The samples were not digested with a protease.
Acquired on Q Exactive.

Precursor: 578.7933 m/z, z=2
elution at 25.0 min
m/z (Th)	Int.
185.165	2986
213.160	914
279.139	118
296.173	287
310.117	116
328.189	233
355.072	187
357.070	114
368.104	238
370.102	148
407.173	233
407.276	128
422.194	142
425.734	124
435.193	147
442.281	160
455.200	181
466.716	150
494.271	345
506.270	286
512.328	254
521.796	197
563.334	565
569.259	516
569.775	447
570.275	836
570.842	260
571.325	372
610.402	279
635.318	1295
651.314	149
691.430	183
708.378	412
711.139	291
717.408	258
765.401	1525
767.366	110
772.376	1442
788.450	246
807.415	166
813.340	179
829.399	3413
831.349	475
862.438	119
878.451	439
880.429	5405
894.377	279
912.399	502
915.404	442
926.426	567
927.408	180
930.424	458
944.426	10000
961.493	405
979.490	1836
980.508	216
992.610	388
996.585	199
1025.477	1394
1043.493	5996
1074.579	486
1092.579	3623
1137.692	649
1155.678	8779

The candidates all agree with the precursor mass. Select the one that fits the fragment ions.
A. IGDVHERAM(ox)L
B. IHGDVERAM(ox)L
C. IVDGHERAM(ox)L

The peptide is IVDGHERAM(ox)L (C). In terms of matched b and y ions, the counts are 9 for A, 8 for B and 13 for C.

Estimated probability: 99%
Peak labels: 279.139 is y2, 506.270 is y4, 635.318 is y5, 772.376 is y6, 829.399 is y7, 944.426 is y8, 1043.493 is y9, 213.160 is b2, 328.189 is b3, 651.314 is b6, 807.415 is b7, 878.451 is b8, 1025.477 is b9, 442.281 is y4-CH4SO, 708.378 is y6-CH4SO, 765.401 is y7-CH4SO, 880.429 is y8-CH4SO, 926.426 is y8-H2O, 927.408 is y8-NH3, 979.490 is y9-CH4SO, 185.165 is a2, 570.275 is prec-NH3(2+), 310.117 is int. DGH